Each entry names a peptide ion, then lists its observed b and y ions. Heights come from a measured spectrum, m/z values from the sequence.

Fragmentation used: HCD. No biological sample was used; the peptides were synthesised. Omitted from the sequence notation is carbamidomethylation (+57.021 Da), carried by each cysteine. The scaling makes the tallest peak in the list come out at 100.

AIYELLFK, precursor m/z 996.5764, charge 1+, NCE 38
[
(147.113, 29) <y1>
(185.128, 66) <b2>
(294.181, 59) <y2>
(348.192, 85) <b3>
(407.265, 18) <y3>
(477.234, 100) <b4>
(520.349, 9) <y4>
(590.318, 12) <b5>
(649.392, 4) <y5>
]

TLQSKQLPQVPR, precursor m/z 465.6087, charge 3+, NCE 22
[
(215.139, 26) <b2>
(272.172, 6) <y2>
(298.679, 35) <y5++>
(343.198, 3) <b3>
(343.695, 4) <b6++>
(355.221, 2) <y6++>
(371.240, 6) <y3>
(400.237, 5) <b7++>
(483.298, 5) <y8++>
(499.299, 8) <y4>
(512.793, 1) <b9++>
(526.814, 27) <y9++>
(558.325, 3) <b5>
(590.844, 100) <y10++>
(596.352, 48) <y5>
(647.385, 4) <y11++>
(686.383, 14) <b6>
(709.436, 3) <y6>
(799.467, 11) <b7>
(837.494, 3) <y7>
]

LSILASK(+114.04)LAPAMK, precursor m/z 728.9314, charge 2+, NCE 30
[
(147.113, 15) <y1>
(201.123, 26) <b2>
(278.153, 13) <y2>
(314.207, 33) <b3>
(349.190, 4) <y3>
(427.292, 9) <b4>
(446.243, 98) <y4>
(480.271, 5) <y8++>
(498.329, 6) <b5>
(515.789, 10) <y9++>
(517.280, 35) <y5>
(572.331, 18) <y10++>
(628.873, 13) <y11++>
(630.364, 28) <y6>
(672.389, 15) <y12++>
(827.499, 4) <b7>
(872.502, 20) <y7>
(940.583, 5) <b8>
(959.534, 65) <y8>
(1011.620, 13) <b9>
(1030.571, 100) <y9>
(1143.655, 48) <y10>
(1256.740, 6) <y11>
]

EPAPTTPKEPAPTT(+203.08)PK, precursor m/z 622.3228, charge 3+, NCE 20
[
(373.700, 23) <y5++>
(411.721, 1) <b8++>
(457.745, 14) <y7++>
(586.314, 2) <y9++>
(634.840, 6) <y10++>
(685.364, 2) <y11++>
(735.888, 1) <y12++>
(746.393, 28) <y5>
(784.414, 7) <y13++>
(817.430, 1) <y6>
(819.933, 2) <y14++>
(822.436, 100) <b8>
(914.483, 5) <y7>
]

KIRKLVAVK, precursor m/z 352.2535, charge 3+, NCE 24
[
(147.113, 40) <y1>
(246.181, 6) <y2>
(265.189, 5) <y5++>
(317.218, 13) <y3>
(320.237, 6) <b5++>
(369.771, 10) <b6++>
(398.287, 3) <b3>
(405.290, 19) <b7++>
(407.287, 12) <y7++>
(416.287, 14) <y4>
(454.824, 64) <b8++>
(463.829, 100) <y8++>
(526.382, 4) <b4>
(529.371, 3) <y5>
(639.466, 4) <b5>
]

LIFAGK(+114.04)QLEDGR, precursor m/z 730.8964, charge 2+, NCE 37
[
(175.119, 17) <y1>
(227.175, 67) <b2>
(232.140, 100) <y2>
(347.167, 29) <y3>
(374.244, 16) <b3>
(476.210, 26) <y4>
(480.249, 5) <y7++>
(508.760, 6) <y8++>
(544.278, 5) <y9++>
(589.294, 41) <y5>
(617.812, 7) <y10++>
(717.353, 53) <y6>
(959.490, 20) <y7>
(1016.512, 96) <y8>
(1087.549, 81) <y9>
(1234.617, 87) <y10>
(1347.702, 4) <y11>
]

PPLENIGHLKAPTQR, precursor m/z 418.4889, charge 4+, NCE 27
[
(175.119, 6) <y1>
(251.143, 28) <y4++>
(286.661, 3) <y5++>
(303.178, 10) <y2>
(317.523, 12) <y8+++>
(336.530, 10) <y9+++>
(350.709, 4) <y6++>
(374.224, 3) <y10+++>
(390.893, 4) <b11+++>
(404.225, 17) <y3>
(407.251, 9) <y7++>
(423.243, 4) <b12+++>
(429.727, 7) <b8++>
(437.239, 12) <b4>
(475.780, 22) <y8++>
(486.269, 1) <b9++>
(492.948, 4) <y13+++>
(501.278, 41) <y4>
(504.291, 48) <y9++>
(525.298, 100) <y14+++>
(550.317, 9) <b10++>
(551.282, 48) <b5>
(560.833, 7) <y10++>
(572.315, 29) <y5>
(585.835, 12) <b11++>
(617.854, 17) <y11++>
(664.366, 4) <b6>
(682.376, 48) <y12++>
(700.410, 25) <y6>
(721.388, 7) <b7>
(738.918, 28) <y13++>
(813.494, 12) <y7>
(858.447, 3) <b8>
(971.531, 1) <b9>
(1007.574, 1) <y9>
]

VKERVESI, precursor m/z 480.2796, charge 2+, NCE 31
[
(132.102, 13) <y1>
(219.134, 17) <y2>
(228.171, 4) <b2>
(257.161, 2) <b4++>
(357.213, 4) <b3>
(371.216, 8) <b6++>
(414.732, 9) <b7++>
(430.745, 51) <y7++>
(513.314, 5) <b4>
(603.346, 15) <y5>
(612.383, 3) <b5>
(732.389, 100) <y6>
(741.425, 21) <b6>
(828.457, 11) <b7>
(860.484, 37) <y7>
]

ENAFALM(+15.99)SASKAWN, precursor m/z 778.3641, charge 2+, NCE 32
[
(133.061, 44) <y1>
(244.093, 74) <b2>
(315.130, 100) <b3>
(319.140, 28) <y2>
(455.708, 6) <y8++>
(462.198, 9) <b4>
(518.272, 31) <y4>
(533.235, 21) <b5>
(605.304, 35) <y5>
(646.320, 9) <b6>
(676.341, 21) <y6>
(763.373, 50) <y7>
(910.409, 39) <y8>
(1023.493, 38) <y9>
(1094.530, 34) <y10>
(1237.588, 33) <b12>
(1241.598, 16) <y11>
]